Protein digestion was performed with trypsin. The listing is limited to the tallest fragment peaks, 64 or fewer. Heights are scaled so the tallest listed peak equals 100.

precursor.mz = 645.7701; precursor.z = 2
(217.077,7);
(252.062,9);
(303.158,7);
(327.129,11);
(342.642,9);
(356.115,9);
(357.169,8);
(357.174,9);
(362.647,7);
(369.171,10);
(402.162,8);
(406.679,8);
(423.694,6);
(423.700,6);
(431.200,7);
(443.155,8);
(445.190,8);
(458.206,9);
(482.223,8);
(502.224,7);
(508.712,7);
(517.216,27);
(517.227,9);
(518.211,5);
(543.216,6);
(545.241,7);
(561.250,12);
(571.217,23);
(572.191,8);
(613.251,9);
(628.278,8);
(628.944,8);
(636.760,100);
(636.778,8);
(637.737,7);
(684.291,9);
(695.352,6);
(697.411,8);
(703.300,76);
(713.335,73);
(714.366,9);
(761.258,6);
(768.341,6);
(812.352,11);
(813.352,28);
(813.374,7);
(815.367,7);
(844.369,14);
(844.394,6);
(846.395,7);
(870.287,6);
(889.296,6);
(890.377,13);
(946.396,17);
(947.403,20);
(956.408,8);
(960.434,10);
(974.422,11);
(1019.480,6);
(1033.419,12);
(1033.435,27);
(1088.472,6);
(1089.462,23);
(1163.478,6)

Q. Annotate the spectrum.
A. 517.216 y3; 703.300 y4; 445.190 y5++; 946.396 y6; 1033.435 y7; 402.162 b4; 508.712 y7-NH3++; 327.129 b3-H2O; 571.217 b5-NH3; 636.760 prec-H2O++; 947.403 y6 M+1

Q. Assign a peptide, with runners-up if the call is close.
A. {"QESGWWY(ph)VR": "99%"}